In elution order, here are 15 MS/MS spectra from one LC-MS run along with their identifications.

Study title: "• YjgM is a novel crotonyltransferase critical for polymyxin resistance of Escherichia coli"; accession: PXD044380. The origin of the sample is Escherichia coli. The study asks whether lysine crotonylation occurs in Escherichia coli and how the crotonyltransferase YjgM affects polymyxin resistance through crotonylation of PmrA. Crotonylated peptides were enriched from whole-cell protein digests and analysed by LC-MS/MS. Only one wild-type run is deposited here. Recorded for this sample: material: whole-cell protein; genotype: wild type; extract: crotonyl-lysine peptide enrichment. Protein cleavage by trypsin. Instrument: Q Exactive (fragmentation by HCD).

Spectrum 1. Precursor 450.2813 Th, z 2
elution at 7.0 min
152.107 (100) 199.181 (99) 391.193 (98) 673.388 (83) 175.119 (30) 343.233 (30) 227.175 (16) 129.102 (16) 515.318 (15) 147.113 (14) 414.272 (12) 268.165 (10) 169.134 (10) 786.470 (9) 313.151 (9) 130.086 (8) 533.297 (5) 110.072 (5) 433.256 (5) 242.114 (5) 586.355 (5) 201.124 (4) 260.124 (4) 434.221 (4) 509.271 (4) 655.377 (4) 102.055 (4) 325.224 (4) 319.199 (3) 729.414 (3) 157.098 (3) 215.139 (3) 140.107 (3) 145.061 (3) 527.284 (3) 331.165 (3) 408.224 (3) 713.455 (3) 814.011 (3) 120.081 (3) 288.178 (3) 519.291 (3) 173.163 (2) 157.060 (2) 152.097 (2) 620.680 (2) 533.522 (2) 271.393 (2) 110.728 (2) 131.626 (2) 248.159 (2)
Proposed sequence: IISATAK[Crotonyl]K
P(correct): 0.99
Precursor error: -0.8 ppm
Cleavages seen: 7 of 7
Protein's organism: Escherichia coli
Residues the ladder does not order: none
What each peak is:
- 129.102: y1-H2O
- 130.086: y1-NH3
- 147.113: y1
- 199.181: a2
- 201.124: int(IS)
- 227.175: b2
- 242.114: int(SAT-H2O)
- 260.124: int(SAT)
- 268.165: int(AK[Crotonyl])
- 325.224: y2-H2O
- 343.233: y2
- 414.272: y3
- 515.318: y4
- 586.355: y5
- 655.377: y6-H2O
- 673.388: y6
- 786.470: y7

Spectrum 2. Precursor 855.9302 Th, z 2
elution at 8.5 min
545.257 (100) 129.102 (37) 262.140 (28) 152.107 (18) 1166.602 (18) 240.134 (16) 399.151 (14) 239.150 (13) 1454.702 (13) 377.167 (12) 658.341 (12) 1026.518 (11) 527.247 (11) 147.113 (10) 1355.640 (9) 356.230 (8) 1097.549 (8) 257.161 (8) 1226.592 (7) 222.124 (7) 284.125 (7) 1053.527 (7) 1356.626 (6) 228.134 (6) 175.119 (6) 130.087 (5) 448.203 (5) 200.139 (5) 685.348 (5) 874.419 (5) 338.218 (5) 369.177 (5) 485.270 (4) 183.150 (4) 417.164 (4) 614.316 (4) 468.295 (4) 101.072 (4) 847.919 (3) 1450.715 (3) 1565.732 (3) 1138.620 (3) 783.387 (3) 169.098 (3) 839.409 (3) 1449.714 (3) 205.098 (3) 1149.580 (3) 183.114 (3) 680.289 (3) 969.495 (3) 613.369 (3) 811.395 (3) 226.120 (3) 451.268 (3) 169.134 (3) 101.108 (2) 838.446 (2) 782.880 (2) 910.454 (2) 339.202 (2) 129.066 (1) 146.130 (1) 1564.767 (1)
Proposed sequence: KQVEEAGDK[Crotonyl]LPADDK
P(correct): 0.99
Precursor error: -0.8 ppm
Cleavages seen: 12 of 14
Protein's organism: Escherichia coli
Residues the ladder does not order: K1-Q2, D8-K9
What each peak is:
- 101.072: imm Q
- 101.108: a1
- 129.066: int(AG)
- 129.102: y1-H2O
- 130.087: y1-NH3
- 147.113: y1
- 169.098: int(PA)
- 200.139: int(QV-CO)
- 228.134: int(QV)
- 239.150: b2-H2O
- 240.134: b2-NH3
- 257.161: b2
- 262.140: y2
- 284.125: int(PAD)
- 338.218: b3-H2O
- 339.202: b3-NH3
- 356.230: b3
- 369.177: int(GDK[Crotonyl])
- 377.167: y3
- 399.151: int(PADD)
- 448.203: y4
- 485.270: b4
- 527.247: y5-H2O
- 545.257: y5
- 614.316: b5
- 658.341: y6
- 685.348: b6
- 782.880: b14^2
- 783.387: b14^2 13C
- 969.495: y8
- 1026.518: y9
- 1053.527: b9
- 1097.549: y10
- 1149.580: b10-NH3
- 1166.602: b10
- 1226.592: y11
- 1355.640: y12
- 1449.714: b13
- 1450.715: b13 13C
- 1454.702: y13
- 1565.732: y14-NH3

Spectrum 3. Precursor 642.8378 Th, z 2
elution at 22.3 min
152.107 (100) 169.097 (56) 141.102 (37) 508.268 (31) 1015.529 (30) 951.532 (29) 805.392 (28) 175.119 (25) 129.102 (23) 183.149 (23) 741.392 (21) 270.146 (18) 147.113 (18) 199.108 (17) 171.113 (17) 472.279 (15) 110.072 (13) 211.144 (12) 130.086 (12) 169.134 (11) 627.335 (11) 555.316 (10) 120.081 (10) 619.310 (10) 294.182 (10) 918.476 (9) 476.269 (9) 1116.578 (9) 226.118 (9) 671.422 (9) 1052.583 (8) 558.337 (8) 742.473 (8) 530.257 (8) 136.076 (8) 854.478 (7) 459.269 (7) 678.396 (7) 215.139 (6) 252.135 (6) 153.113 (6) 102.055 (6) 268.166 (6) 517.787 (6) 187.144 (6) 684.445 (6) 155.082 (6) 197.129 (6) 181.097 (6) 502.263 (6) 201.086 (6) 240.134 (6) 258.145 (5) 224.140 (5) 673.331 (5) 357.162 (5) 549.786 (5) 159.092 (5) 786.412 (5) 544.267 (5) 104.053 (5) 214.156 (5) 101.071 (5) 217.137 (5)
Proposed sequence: APTPLWM[Oxidation]K[Crotonyl]EK
P(correct): 0.99
Precursor error: +2.1 ppm
Cleavages seen: 7 of 9
Protein's organism: Escherichia coli
Residues the ladder does not order: A1-P2, K8-E9
What each peak is:
- 102.055: imm E
- 104.053: imm M
- 129.102: y1-H2O
- 130.086: y1-NH3
- 141.102: a2
- 147.113: y1
- 159.092: imm W
- 169.097: b2
- 252.135: b3-H2O
- 258.145: y2-H2O
- 270.146: b3
- 472.279: y3
- 476.269: y7-CH4SO^2
- 508.268: y7^2
- 549.786: y8-H2O^2
- 555.316: y4-CH4SO
- 619.310: y4
- 741.392: y5-CH4SO
- 805.392: y5
- 854.478: y6-CH4SO
- 918.476: y6
- 951.532: y7-CH4SO
- 1015.529: y7
- 1052.583: y8-CH4SO
- 1116.578: y8

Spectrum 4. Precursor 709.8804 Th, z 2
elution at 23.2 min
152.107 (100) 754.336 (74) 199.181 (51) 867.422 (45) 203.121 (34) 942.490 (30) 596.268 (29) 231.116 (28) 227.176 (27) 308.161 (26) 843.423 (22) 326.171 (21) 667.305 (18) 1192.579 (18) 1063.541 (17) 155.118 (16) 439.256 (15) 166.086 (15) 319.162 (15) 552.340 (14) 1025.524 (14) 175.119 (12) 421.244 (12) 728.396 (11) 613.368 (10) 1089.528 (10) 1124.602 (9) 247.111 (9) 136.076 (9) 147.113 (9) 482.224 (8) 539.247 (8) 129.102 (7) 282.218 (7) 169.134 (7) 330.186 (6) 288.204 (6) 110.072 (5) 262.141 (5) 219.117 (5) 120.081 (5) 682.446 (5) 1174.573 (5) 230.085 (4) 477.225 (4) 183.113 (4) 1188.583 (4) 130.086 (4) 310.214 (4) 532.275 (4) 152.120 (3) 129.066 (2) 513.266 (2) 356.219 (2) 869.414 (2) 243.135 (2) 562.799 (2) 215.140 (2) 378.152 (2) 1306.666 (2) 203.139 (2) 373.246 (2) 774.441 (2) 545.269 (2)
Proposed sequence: LLEK[Crotonyl]ISAGGYGDK
P(correct): 0.99
Precursor error: +0.7 ppm
Cleavages seen: 11 of 12
Protein's organism: Escherichia coli
Residues the ladder does not order: none
What each peak is:
- 129.066: int(AG)
- 129.102: y1-H2O
- 130.086: y1-NH3
- 136.076: imm Y
- 147.113: y1
- 199.181: a2
- 215.140: int(LE-CO)
- 227.176: b2
- 243.135: int(LE)
- 262.141: y2
- 282.218: int(K[Crotonyl]I-CO)
- 308.161: int(EK[Crotonyl]-H2O)
- 310.214: int(K[Crotonyl]I)
- 319.162: y3
- 326.171: int(EK[Crotonyl])
- 356.219: b3
- 421.244: int(LEK[Crotonyl]-H2O)
- 439.256: int(LEK[Crotonyl])
- 482.224: y4
- 532.275: y10^2
- 539.247: y5
- 552.340: b4
- 596.268: y6
- 667.305: y7
- 754.336: y8
- 867.422: y9
- 1063.541: y10
- 1174.573: y11-H2O
- 1192.579: y11

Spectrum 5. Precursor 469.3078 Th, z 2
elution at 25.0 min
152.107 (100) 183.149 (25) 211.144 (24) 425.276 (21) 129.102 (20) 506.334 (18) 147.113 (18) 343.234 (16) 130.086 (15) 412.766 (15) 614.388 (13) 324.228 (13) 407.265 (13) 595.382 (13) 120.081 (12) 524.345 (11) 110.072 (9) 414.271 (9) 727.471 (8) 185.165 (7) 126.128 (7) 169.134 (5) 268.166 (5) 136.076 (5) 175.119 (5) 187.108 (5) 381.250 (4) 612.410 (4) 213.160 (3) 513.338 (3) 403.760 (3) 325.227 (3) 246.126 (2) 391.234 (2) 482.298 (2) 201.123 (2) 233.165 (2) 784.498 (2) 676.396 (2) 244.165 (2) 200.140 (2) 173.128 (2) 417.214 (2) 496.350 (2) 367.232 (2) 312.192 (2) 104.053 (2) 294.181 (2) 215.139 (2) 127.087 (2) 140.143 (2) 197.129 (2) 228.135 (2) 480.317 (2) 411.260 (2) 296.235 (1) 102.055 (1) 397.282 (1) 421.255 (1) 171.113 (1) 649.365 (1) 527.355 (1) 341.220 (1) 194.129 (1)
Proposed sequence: IPLASLK[Crotonyl]K
P(correct): 0.95
Precursor error: +0.3 ppm
Cleavages seen: 6 of 7
Protein's organism: Escherichia coli
Residues the ladder does not order: A4-S5
What each peak is:
- 129.102: y1-H2O
- 130.086: y1-NH3
- 147.113: y1
- 183.149: a2
- 211.144: b2
- 296.235: a3
- 324.228: b3
- 343.234: y2
- 403.760: y7-H2O^2
- 412.766: y7^2
- 482.298: b5
- 595.382: b6
- 614.388: y5
- 727.471: y6

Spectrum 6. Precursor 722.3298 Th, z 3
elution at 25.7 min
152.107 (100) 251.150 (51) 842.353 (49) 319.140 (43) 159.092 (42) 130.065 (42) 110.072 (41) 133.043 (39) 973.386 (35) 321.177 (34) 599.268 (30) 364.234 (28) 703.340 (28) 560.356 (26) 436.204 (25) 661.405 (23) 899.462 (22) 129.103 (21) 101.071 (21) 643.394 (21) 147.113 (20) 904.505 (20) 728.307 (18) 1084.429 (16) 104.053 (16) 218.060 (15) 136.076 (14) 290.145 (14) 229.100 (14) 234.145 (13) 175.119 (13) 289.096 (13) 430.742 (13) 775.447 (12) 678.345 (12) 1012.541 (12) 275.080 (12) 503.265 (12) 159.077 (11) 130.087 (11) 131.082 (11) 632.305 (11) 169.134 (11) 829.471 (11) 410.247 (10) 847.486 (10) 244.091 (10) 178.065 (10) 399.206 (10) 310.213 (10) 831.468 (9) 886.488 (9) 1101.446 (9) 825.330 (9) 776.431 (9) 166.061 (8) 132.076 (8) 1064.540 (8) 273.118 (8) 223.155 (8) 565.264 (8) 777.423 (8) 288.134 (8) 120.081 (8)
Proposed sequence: LHIK[Crotonyl]TWGC[Carbamidomethyl]QMNEYDSSK
P(correct): 0.99
Precursor error: -1.9 ppm
Cleavages seen: 15 of 16
Protein's organism: Escherichia coli
Residues the ladder does not order: L1-H2
What each peak is:
- 101.071: imm Q
- 104.053: imm M
- 110.072: imm H
- 129.103: y1-H2O
- 130.087: y1-NH3
- 133.043: imm C(cam)
- 136.076: imm Y
- 147.113: y1
- 159.092: imm W
- 218.060: int(GC[Carbamidomethyl])
- 223.155: a2
- 234.145: y2
- 244.091: int(NE)
- 251.150: b2
- 288.134: int(TW)
- 289.096: int(C[Carbamidomethyl]Q)
- 310.213: int(IK[Crotonyl])
- 321.177: y3
- 364.234: b3
- 436.204: y4
- 560.356: b4
- 599.268: y5
- 643.394: b5-H2O
- 661.405: b5
- 728.307: y6
- 825.330: y7-NH3
- 829.471: b6-H2O
- 842.353: y7
- 847.486: b6
- 886.488: b7-H2O
- 904.505: b7
- 973.386: y8
- 1064.540: b8
- 1084.429: y9-NH3
- 1101.446: y9

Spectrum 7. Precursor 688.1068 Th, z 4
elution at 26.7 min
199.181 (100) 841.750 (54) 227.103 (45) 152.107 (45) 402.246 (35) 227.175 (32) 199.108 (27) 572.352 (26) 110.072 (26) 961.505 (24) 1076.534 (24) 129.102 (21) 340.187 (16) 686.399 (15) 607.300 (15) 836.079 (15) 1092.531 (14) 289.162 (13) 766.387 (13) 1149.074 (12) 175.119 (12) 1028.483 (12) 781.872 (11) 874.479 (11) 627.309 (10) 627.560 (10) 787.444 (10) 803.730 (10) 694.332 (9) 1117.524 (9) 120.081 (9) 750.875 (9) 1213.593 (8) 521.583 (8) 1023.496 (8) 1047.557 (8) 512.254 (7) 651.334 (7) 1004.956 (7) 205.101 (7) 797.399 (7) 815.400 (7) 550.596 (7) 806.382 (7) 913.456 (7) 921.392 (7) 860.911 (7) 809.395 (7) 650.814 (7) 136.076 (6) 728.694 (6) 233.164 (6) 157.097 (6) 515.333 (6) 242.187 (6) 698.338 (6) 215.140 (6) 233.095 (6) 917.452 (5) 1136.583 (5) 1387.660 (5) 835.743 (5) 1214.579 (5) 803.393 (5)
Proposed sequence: ILPELKDDK[Crotonyl]EISSHDSSTNGLINR
P(correct): 0.95
Competing matches: ILPELK[Crotonyl]DDKEISSHDSSTNGLINR [0.05]
Too few site-determining ions to place the modification firmly.
Precursor error: +1.8 ppm
Cleavages seen: 21 of 23
Protein's organism: Escherichia coli
Residues the ladder does not order: none
What each peak is (first sequence):
- 110.072: imm H
- 175.119: y1
- 199.108: int(PE-CO)
- 199.181: a2
- 227.103: int(PE)
- 227.175: b2
- 242.187: int(LK)
- 289.162: y2
- 340.187: int(LPE)
- 402.246: y3
- 515.333: y4
- 572.352: y5
- 607.300: y11^2
- 650.814: y12^2
- 686.399: y6
- 694.332: y13^2
- 698.338: int(PELKDD)
- 728.694: y19^3
- 750.875: y14^2
- 766.387: y20^3
- 787.444: y7
- 809.395: y21^3
- 815.400: y15^2
- 841.750: y22^3
- 874.479: y8
- 913.456: y16^2
- 961.505: y9
- 1028.483: y18^2
- 1076.534: y10
- 1092.531: y19^2
- 1149.074: y20^2
- 1213.593: y11
- 1387.660: y13

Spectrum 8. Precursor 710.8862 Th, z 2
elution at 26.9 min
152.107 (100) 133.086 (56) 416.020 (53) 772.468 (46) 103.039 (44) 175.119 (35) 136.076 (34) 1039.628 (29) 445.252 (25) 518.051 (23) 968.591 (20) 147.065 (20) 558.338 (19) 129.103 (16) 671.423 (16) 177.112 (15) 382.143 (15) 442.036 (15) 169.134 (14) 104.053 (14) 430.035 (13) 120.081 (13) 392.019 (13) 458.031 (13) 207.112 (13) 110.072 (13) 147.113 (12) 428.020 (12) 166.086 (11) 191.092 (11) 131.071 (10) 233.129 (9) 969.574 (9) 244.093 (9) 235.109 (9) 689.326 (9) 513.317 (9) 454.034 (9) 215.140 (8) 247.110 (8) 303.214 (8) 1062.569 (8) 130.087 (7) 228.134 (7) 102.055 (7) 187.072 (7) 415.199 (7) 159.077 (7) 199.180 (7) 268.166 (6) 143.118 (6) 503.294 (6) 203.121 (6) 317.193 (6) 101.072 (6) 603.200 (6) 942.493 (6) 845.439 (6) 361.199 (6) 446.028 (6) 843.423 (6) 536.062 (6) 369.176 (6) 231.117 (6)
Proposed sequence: AYM[Oxidation]AK[Crotonyl]TLLGAAAR
P(correct): 0.99
Precursor error: +2.4 ppm
Cleavages seen: 9 of 12
Protein's organism: Escherichia coli
Residues the ladder does not order: A1-Y2, G9-A10
What each peak is:
- 104.053: imm M
- 136.076: imm Y
- 175.119: y1
- 207.112: a2
- 235.109: b2
- 317.193: y3
- 382.143: b3
- 415.199: int(M[Oxidation]AK[Crotonyl])
- 445.252: y5
- 558.338: y6
- 671.423: y7
- 772.468: y8
- 968.591: y9
- 1039.628: y10

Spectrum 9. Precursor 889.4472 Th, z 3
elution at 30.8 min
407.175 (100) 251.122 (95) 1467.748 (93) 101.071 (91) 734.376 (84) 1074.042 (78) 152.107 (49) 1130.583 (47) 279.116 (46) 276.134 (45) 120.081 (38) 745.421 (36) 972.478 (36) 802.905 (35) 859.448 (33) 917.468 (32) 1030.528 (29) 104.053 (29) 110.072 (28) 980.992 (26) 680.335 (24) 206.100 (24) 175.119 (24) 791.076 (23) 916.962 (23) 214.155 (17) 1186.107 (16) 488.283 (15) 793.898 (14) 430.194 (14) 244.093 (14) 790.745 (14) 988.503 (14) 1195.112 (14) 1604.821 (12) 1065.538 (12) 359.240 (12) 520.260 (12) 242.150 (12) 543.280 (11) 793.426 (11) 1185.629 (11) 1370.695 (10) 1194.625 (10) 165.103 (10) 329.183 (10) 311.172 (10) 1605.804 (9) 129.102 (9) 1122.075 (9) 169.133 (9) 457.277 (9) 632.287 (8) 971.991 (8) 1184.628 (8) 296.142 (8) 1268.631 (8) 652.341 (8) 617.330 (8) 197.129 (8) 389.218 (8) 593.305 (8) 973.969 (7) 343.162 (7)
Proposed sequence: MFQLSVQDIHPGEK[Crotonyl]AGDKEEAIR
P(correct): 0.99
Precursor error: +1.0 ppm
Cleavages seen: 18 of 22
Protein's organism: Escherichia coli
Residues the ladder does not order: M1-F2, G12-E13, G16-D17, A21-I22
What each peak is:
- 101.071: imm Q
- 104.053: imm M
- 110.072: imm H
- 120.081: imm F
- 175.119: y1
- 214.155: int(QL-CO)
- 242.150: int(QL)
- 244.093: int(QD)
- 251.122: a2
- 276.134: int(FQ)
- 279.116: b2
- 311.172: int(QLS-H2O)
- 329.183: int(QLS)
- 343.162: int(VQD)
- 359.240: y3
- 389.218: int(FQL)
- 407.175: b3
- 430.194: int(SVQD)
- 488.283: y4
- 520.260: b4
- 617.330: y5
- 734.376: y13^2
- 745.421: y6
- 793.898: y14-H2O^2
- 802.905: y14^2
- 859.448: y15^2
- 916.962: y16^2
- 917.468: y8
- 971.991: y17-H2O^2
- 972.478: y17-NH3^2
- 980.992: y17^2
- 988.503: y9
- 1030.528: y18^2
- 1074.042: y19^2
- 1122.075: y20-NH3^2
- 1130.583: y20^2
- 1184.628: y10
- 1185.629: y10 13C
- 1186.107: y21-NH3^2
- 1370.695: y12
- 1467.748: y13

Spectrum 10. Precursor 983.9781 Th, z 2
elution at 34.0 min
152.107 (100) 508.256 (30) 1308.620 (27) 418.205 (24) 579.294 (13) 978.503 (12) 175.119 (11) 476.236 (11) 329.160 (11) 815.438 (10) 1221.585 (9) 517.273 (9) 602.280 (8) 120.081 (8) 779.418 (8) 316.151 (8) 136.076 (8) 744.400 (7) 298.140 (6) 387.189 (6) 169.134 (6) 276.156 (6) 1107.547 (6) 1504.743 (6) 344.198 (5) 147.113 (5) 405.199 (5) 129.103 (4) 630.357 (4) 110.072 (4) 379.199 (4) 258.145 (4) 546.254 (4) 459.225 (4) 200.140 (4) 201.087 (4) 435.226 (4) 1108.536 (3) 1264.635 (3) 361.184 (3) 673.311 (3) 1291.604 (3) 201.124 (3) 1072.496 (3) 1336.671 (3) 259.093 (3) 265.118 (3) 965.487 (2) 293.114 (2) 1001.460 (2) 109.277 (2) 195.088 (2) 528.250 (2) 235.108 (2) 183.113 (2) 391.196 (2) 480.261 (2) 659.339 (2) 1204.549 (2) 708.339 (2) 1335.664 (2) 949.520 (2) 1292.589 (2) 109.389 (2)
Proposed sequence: LSDFK[Crotonyl]SNEYANLVGGER
P(correct): 0.99
Precursor error: -0.8 ppm
Cleavages seen: 14 of 16
Protein's organism: Escherichia coli
Residues the ladder does not order: L1-S2, G15-E16
What each peak is:
- 120.081: imm F
- 136.076: imm Y
- 175.119: y1
- 183.113: b2-H2O
- 201.124: b2
- 298.140: b3-H2O
- 316.151: b3
- 361.184: y3
- 418.205: y4
- 459.225: int(DFK[Crotonyl])
- 517.273: y5
- 546.254: int(SDFK[Crotonyl])
- 630.357: y6
- 659.339: b5
- 744.400: y7
- 815.438: y8
- 978.503: y9
- 1107.547: y10
- 1204.549: y11-NH3
- 1221.585: y11
- 1291.604: y12-NH3
- 1308.620: y12
- 1504.743: y13

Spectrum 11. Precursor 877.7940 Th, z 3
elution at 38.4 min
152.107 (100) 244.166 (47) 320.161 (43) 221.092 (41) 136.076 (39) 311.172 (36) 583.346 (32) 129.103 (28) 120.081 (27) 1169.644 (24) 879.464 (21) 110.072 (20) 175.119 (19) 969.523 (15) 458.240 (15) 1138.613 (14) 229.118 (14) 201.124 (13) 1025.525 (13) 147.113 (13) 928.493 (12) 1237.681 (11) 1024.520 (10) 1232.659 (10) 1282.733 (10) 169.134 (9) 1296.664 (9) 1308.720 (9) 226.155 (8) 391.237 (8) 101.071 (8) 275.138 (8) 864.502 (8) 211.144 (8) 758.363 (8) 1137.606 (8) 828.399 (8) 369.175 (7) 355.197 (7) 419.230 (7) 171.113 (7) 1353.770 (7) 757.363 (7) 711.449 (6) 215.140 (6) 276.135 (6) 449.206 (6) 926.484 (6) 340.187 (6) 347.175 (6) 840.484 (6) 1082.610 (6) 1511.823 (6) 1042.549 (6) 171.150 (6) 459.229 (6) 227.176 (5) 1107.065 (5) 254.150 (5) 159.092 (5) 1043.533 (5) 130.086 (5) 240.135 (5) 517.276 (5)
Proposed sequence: YGVVEFDK[Crotonyl]NGTAISLEEKPLEPK
P(correct): 0.99
Precursor error: +4.6 ppm
Cleavages seen: 14 of 22
Protein's organism: Escherichia coli
Residues the ladder does not order: Y1-G2, F6-N9, G10-T11, E17-K18, P19-E21
What each peak is:
- 120.081: imm F
- 129.103: y1-H2O
- 130.086: y1-NH3
- 136.076: imm Y
- 147.113: y1
- 221.092: b2
- 226.155: y2-H2O
- 244.166: y2
- 320.161: b3
- 340.187: int(PLE)
- 355.197: y3-H2O
- 391.237: a4
- 419.230: b4
- 583.346: y5
- 840.484: y7
- 969.523: y8
- 1042.549: y18^2
- 1082.610: y9
- 1107.065: y19^2
- 1169.644: y10
- 1282.733: y11
- 1353.770: y12
- 1511.823: y14

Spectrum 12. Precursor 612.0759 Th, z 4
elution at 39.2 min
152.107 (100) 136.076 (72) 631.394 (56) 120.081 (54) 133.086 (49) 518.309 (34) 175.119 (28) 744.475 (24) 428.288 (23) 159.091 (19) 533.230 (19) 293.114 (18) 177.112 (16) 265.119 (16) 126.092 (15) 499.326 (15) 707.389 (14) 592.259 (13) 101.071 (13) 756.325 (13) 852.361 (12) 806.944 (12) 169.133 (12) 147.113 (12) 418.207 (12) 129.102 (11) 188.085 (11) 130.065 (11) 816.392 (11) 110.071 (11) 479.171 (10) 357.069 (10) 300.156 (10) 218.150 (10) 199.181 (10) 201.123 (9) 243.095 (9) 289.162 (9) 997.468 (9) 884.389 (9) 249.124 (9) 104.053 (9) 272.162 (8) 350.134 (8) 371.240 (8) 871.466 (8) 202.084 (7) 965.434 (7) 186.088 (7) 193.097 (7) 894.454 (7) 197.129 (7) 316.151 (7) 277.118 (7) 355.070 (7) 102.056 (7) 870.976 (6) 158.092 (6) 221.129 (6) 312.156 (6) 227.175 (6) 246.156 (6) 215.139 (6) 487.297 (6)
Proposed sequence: YEGEIIQSDRPGENILLFK[Crotonyl]R
P(correct): 0.99
Precursor error: +1.8 ppm
Cleavages seen: 10 of 19
Protein's organism: Escherichia coli
Residues the ladder does not order: Y1-E2, E4-I5, S8-I15
What each peak is:
- 101.071: imm Q
- 102.056: imm E
- 120.081: imm F
- 136.076: imm Y
- 158.092: y1-NH3
- 175.119: y1
- 265.119: a2
- 293.114: b2
- 300.156: int(GEI)
- 350.134: b3
- 371.240: y2
- 518.309: y3
- 592.259: b5
- 631.394: y4
- 744.475: y5
- 806.944: y13^2
- 870.976: y14^2

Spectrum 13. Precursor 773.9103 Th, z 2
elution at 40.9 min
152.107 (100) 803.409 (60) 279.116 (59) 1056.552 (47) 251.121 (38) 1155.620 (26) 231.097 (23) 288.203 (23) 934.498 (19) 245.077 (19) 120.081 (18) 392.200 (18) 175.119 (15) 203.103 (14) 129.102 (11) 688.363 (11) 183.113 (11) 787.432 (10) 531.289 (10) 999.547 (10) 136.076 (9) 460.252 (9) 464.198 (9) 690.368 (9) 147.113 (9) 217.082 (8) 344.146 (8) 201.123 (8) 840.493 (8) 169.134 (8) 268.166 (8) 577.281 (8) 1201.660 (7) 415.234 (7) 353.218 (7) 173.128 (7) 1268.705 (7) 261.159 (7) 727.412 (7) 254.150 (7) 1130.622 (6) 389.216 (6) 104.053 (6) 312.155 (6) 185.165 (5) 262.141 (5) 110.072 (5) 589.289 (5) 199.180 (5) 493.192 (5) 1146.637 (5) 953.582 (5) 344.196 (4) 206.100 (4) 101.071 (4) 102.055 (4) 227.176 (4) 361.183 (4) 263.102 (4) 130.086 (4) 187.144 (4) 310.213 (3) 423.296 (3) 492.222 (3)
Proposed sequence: MFIVGK[Crotonyl]PTIMGER
P(correct): 0.99
Precursor error: +0.8 ppm
Cleavages seen: 7 of 12
Protein's organism: Escherichia coli
Residues the ladder does not order: M1-F2, G5-K6, P7-I9, G11-E12
What each peak is:
- 102.055: imm E
- 104.053: imm M
- 120.081: imm F
- 175.119: y1
- 251.121: a2
- 279.116: b2
- 353.218: int(VGK[Crotonyl])
- 361.183: y3
- 392.200: b3
- 492.222: y4
- 803.409: y7
- 1056.552: y9
- 1155.620: y10
- 1268.705: y11

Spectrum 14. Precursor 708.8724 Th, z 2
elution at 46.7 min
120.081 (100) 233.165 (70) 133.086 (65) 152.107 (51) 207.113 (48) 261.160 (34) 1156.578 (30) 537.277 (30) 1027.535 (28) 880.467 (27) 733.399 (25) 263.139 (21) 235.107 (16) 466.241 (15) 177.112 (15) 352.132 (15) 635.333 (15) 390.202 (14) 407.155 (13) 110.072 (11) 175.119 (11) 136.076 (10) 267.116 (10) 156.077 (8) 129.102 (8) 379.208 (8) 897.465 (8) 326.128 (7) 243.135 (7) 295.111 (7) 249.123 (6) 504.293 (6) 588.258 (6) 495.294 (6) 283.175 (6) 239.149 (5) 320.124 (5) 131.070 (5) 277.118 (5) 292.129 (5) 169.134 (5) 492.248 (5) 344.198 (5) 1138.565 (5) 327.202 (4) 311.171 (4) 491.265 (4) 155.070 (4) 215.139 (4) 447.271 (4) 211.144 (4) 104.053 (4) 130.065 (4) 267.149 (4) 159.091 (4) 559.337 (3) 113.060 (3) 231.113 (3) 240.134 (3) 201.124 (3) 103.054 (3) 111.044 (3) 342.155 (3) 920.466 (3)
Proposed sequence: FLEFFK[Crotonyl]ASGFR
P(correct): 0.99
Precursor error: +4.6 ppm
Cleavages seen: 8 of 10
Protein's organism: Escherichia coli
Residues the ladder does not order: G9-F10
What each peak is:
- 120.081: imm F
- 175.119: y1
- 215.139: int(LE-CO)
- 233.165: a2
- 243.135: int(LE)
- 249.123: int(EF-CO)
- 261.160: b2
- 277.118: int(EF)
- 292.129: int(SGF)
- 344.198: int(FK[Crotonyl])
- 379.208: y3
- 390.202: b3
- 466.241: y4
- 491.265: int(FFK[Crotonyl])
- 635.333: y10^2
- 733.399: y6
- 880.467: b6
- 1027.535: y8
- 1138.565: y9-H2O
- 1156.578: y9

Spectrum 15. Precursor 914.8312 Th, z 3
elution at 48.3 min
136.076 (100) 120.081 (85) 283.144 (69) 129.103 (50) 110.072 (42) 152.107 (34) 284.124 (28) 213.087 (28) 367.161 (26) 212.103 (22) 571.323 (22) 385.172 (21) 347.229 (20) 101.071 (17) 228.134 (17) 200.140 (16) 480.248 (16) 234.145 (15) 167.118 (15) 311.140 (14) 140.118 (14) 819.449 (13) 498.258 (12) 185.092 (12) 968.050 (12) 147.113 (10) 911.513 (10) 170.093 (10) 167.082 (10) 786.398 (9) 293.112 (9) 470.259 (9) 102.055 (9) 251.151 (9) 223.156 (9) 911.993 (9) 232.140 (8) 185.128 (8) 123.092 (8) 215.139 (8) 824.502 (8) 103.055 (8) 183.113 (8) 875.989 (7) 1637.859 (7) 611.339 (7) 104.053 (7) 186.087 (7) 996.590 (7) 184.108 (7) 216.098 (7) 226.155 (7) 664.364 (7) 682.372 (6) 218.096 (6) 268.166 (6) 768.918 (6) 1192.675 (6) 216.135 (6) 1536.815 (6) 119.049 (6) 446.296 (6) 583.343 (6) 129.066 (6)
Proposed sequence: YFPDATILALTTNEK[Crotonyl]TAHQLVLSK
P(correct): 0.99
Precursor error: +2.8 ppm
Cleavages seen: 12 of 23
Protein's organism: Escherichia coli
Residues the ladder does not order: Y1-F2, P3-I7, T12-K15, T16-A17, H18-L20
What each peak is:
- 101.071: imm Q
- 102.055: imm E
- 110.072: imm H
- 120.081: imm F
- 129.103: y1-H2O
- 136.076: imm Y
- 147.113: y1
- 185.092: int(PD-CO)
- 185.128: int(LA)
- 213.087: int(PD)
- 215.139: y4-NH3^2
- 216.098: int(TN)
- 216.135: y2-H2O
- 234.145: y2
- 283.144: a2
- 284.124: int(PDA)
- 311.140: b2
- 347.229: y3
- 385.172: int(PDAT)
- 446.296: y4
- 498.258: int(EK[Crotonyl]TA)
- 611.339: int(PDATIL)
- 768.918: y13^2
- 819.449: y14^2
- 824.502: y7
- 875.989: y15^2
- 911.513: y16^2
- 968.050: y17^2
- 996.590: y9
- 1536.815: y13